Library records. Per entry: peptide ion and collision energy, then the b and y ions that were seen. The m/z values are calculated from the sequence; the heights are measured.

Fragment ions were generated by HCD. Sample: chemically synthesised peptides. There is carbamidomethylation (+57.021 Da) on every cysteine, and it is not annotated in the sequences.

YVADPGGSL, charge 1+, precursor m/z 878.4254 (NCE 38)
  132.10 | 65 (y1)
  219.13 | 119 (y2)
  263.14 | 307 (b2)
  276.16 | 58 (y3)
  333.18 | 66 (y4)
  334.18 | 45 (b3)
  430.23 | 999 (y5)
  449.20 | 37 (b4)
  545.26 | 35 (y6)
  660.30 | 9 (b7)
  747.33 | 5 (b8)

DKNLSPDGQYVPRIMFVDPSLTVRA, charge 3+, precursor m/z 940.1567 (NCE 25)
  244.13 | 229 (b2)
  358.17 | 108 (b3)
  471.26 | 208 (b4)
  558.29 | 288 (b5)
  743.44 | 650 (y7)
  770.37 | 90 (b7)
  801.45 | 167 (y14^2+)
  931.47 | 261 (b16^2+)
  932.51 | 123 (y16^2+)
  1025.05 | 239 (y18^2+)
  1038.51 | 427 (b18^2+)
  1131.09 | 999 (y20^2+)
  1174.61 | 710 (y21^2+)
  1231.15 | 149 (y22^2+)
  1288.17 | 227 (y23^2+)

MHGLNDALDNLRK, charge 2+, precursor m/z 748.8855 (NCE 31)
  147.11 | 33 (y1)
  269.11 | 999 (b2)
  303.21 | 32 (y2)
  326.13 | 311 (b3)
  416.30 | 16 (y3)
  439.21 | 100 (b4)
  529.78 | 11 (y9^2+)
  530.34 | 225 (y4)
  553.26 | 56 (b5)
  586.33 | 13 (y10^2+)
  614.84 | 117 (y11^2+)
  645.37 | 76 (y5)
  668.28 | 82 (b6)
  675.83 | 74 (b12^2+)
  683.37 | 602 (y12^2+)
  739.32 | 62 (b7)
  758.45 | 80 (y6)
  829.49 | 239 (y7)
  852.40 | 20 (b8)
  944.52 | 116 (y8)
  967.43 | 57 (b9)
  1058.56 | 258 (y9)
  1081.47 | 9 (b10)
  1171.64 | 116 (y10)
  1228.66 | 846 (y11)
  1365.72 | 22 (y12)

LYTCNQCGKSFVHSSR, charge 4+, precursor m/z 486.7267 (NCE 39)
  175.12 | 422 (y1)
  243.62 | 208 (y4^2+)
  262.15 | 104 (y2)
  277.15 | 65 (b2)
  293.16 | 49 (y5^2+)
  349.18 | 637 (y3)
  410.21 | 102 (y7^2+)
  469.56 | 57 (y12^3+)
  474.26 | 74 (y8^2+)
  486.24 | 999 (y4)
  502.77 | 59 (y9^2+)
  582.78 | 215 (y10^2+)
  585.31 | 354 (y5)
  646.81 | 45 (y11^2+)
  703.83 | 171 (y12^2+)
  732.38 | 294 (y6)
  783.85 | 71 (y13^2+)
  819.41 | 727 (y7)
  947.51 | 56 (y8)
  1004.53 | 242 (y9)
  1164.56 | 176 (y10)

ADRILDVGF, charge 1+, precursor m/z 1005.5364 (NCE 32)
  187.07 | 17 (b2)
  223.11 | 11 (y2)
  322.18 | 10 (y3)
  343.17 | 141 (b3)
  456.26 | 26 (b4)
  569.34 | 50 (b5)
  684.37 | 999 (b6)
  783.44 | 82 (b7)
  819.47 | 380 (y7)
  840.46 | 48 (b8)
  934.50 | 12 (y8)

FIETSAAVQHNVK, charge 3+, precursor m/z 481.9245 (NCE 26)
  147.11 | 58 (y1)
  246.18 | 21 (y2)
  261.16 | 219 (b2)
  360.22 | 54 (y3)
  362.71 | 30 (y6^2+)
  390.20 | 27 (b3)
  398.23 | 54 (y7^2+)
  433.75 | 82 (y8^2+)
  477.26 | 205 (y9^2+)
  491.25 | 6 (b4)
  497.28 | 113 (y4)
  527.79 | 310 (y10^2+)
  592.31 | 999 (y11^2+)
  625.34 | 170 (y5)
  648.85 | 197 (y12^2+)
  720.36 | 16 (b7)
  724.41 | 175 (y6)
  795.45 | 172 (y7)
  866.48 | 83 (y8)
  953.52 | 120 (y9)
  1054.56 | 34 (y10)

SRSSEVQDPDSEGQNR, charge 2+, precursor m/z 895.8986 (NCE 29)
  175.12 | 36 (y1)
  244.14 | 44 (b2)
  474.24 | 91 (y4)
  690.32 | 323 (y6)
  774.37 | 44 (b7)
  889.40 | 999 (b8)
  902.40 | 864 (y8)
  1017.42 | 40 (y9)
  1101.48 | 205 (b10)
  1145.48 | 27 (y10)
  1244.55 | 48 (y11)
  1317.56 | 63 (b12)

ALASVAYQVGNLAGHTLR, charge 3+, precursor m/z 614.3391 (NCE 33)
  175.12 | 184 (y1)
  185.13 | 999 (b2)
  256.17 | 242 (b3)
  288.20 | 54 (y2)
  343.20 | 105 (b4)
  389.25 | 95 (y3)
  442.27 | 78 (b5)
  469.76 | 104 (y9^2+)
  519.30 | 122 (y10^2+)
  526.31 | 63 (y4)
  583.33 | 429 (y11^2+)
  583.33 | 429 (y5)
  654.37 | 377 (y6)
  664.86 | 304 (y12^2+)
  700.38 | 362 (y13^2+)
  749.91 | 117 (y14^2+)
  767.45 | 64 (y7)
  793.43 | 187 (y15^2+)
  828.94 | 211 (y16^2+)
  881.50 | 125 (y8)
  938.52 | 819 (y9)
  1037.59 | 365 (y10)
  1165.64 | 181 (y11)
  1399.74 | 66 (y13)